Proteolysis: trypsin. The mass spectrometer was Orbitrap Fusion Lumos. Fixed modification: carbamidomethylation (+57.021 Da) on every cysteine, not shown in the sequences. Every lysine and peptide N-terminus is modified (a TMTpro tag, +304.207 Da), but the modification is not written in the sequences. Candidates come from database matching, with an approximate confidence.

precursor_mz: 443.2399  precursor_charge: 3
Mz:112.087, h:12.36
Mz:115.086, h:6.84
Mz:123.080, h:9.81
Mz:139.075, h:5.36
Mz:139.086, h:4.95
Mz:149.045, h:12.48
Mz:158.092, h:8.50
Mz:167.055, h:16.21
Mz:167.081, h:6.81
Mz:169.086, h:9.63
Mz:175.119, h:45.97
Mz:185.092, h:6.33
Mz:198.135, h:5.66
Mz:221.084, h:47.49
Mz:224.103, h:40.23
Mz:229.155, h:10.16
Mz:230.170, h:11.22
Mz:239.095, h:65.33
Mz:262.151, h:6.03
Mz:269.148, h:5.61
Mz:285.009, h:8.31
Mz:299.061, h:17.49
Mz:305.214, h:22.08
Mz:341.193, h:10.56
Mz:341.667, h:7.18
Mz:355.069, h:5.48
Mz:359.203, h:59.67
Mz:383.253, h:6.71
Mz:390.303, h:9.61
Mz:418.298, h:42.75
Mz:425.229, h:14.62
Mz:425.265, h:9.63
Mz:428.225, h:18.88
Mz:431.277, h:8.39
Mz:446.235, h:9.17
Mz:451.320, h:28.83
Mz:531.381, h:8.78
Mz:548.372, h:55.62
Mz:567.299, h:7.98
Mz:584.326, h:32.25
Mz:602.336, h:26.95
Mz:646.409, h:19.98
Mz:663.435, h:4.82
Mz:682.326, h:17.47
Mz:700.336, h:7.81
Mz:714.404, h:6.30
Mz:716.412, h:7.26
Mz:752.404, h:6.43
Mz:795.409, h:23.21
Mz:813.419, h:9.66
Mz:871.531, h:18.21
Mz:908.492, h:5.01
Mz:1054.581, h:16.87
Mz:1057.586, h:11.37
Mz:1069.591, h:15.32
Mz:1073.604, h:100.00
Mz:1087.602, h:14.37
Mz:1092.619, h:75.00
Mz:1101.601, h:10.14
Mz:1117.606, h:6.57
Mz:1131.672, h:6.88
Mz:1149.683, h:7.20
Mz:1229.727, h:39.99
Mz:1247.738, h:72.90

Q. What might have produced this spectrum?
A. LLDRS[Phospho]PSR
Est. probability: 0.99

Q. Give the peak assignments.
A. y1 (175.119) | y2 (262.151) | y3 (359.203) | b1 (418.298) | b2 (531.381) | b3 (646.409) | y1-17 (158.092) | y3-18 (341.193) | y4-98 (428.225) | y5-98 (584.326) | b5-98 (871.531) | a1 (390.303) | Imm-R-17 (112.087) | intact tag (305.214)

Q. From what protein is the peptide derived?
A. Cyclin-dependent kinase-like 5 (Cdkl5, Q3UTQ8), residues 302 to 309.

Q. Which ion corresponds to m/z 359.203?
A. The m/z 359.203 peak is y3, meaning the last 3 residues (PSR), charge 1+.

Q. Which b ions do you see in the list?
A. b1, b2 and b3.

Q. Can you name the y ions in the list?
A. y1, y2 and y3.